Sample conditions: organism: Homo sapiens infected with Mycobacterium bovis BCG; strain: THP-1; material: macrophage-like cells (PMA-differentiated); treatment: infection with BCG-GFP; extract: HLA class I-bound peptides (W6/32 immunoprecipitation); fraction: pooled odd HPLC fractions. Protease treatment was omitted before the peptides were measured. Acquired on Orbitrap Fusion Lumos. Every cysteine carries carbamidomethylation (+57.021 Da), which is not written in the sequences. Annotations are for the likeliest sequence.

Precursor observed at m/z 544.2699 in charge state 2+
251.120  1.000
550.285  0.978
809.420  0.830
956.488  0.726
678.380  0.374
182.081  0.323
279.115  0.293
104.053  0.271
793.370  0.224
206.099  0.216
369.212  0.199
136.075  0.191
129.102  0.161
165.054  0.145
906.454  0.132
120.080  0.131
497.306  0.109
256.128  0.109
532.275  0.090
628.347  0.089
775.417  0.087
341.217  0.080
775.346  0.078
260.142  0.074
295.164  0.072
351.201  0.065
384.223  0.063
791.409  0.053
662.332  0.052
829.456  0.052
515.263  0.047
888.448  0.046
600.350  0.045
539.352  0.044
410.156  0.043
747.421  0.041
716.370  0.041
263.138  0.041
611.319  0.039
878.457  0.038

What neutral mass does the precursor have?
That works out to 1086.525 Da: (m/z − 1.00728) × 2.

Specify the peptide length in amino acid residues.
The peptide has 9 residues.

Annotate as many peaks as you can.
104.053 -> imm(M), 120.080 -> imm(F), 136.075 -> imm(Y), 182.081 -> y1, 251.120 -> a2, 256.128 -> internal PGT, 260.142 -> internal MK, 279.115 -> b2, 295.164 -> y2, 369.212 -> internal PGTL, 384.223 -> internal KPGT, 410.156 -> b3, 532.275 -> y5-H2O, 550.285 -> y5, 678.380 -> y6, 791.409 -> y7-H2O, 793.370 -> b7, 809.420 -> y7, 878.457 -> a8, 888.448 -> b8-H2O, 906.454 -> b8, 956.488 -> y8

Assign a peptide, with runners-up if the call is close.
MFMKPGTLY - firm

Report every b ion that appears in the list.
b2, b3, b7 and b8.

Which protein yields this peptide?
DNA-3-methyladenine glycosylase (MPG, P29372, Homo sapiens), residues 149 to 157.

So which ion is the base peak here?
Ion a2 is the peak at m/z 251.120: the first 2 residues (MF), charge 1+, minus CO.

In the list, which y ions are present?
y1, y2, y5, y6, y7 and y8.